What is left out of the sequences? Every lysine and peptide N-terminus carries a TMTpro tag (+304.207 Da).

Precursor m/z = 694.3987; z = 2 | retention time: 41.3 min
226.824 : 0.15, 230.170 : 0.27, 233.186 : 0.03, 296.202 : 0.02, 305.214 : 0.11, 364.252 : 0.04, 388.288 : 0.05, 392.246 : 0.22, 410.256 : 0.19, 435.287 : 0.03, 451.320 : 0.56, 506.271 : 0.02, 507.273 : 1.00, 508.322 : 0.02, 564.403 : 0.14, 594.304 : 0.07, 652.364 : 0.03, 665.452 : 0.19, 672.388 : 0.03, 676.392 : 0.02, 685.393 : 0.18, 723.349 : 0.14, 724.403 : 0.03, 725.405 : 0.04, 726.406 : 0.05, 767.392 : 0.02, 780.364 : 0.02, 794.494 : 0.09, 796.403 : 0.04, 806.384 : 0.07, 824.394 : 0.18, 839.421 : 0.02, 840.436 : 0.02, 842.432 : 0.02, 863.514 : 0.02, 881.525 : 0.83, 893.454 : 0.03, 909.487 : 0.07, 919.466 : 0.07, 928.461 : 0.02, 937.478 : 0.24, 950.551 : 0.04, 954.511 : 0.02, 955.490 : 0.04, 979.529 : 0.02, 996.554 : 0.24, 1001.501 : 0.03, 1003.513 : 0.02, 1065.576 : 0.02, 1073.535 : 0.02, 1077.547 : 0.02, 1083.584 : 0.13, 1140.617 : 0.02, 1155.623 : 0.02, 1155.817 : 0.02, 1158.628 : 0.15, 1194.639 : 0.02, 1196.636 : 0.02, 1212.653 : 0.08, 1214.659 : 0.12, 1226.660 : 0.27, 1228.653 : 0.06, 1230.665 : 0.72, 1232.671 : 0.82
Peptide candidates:
1. SN(deam)SETIK	0.99
Mods: deamidation on N2
Matched intensity: 55%
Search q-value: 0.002
Peaks accounted for:
* 451.320 = y1+
* 564.403 = y2+
* 665.452 = y3+
* 794.494 = y4+
* 881.525 = y5+
* 996.554 = y6+
* 392.246 = b1+
* 507.273 = b2+
* 594.304 = b3+
* 723.349 = b4+
* 824.394 = b5+
* 937.478 = b6+
* 863.514 = y5-H2O+
* 979.529 = y6-NH3+
* 806.384 = b5-H2O+
* 919.466 = b6-H2O+
* 364.252 = a1+
* 796.403 = a5+
* 909.487 = a6+
* 685.393 = parent-H2O++
* 305.214 = tag ion

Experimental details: Enzymatic digestion was performed using trypsin. Which instrument? Orbitrap Fusion Lumos.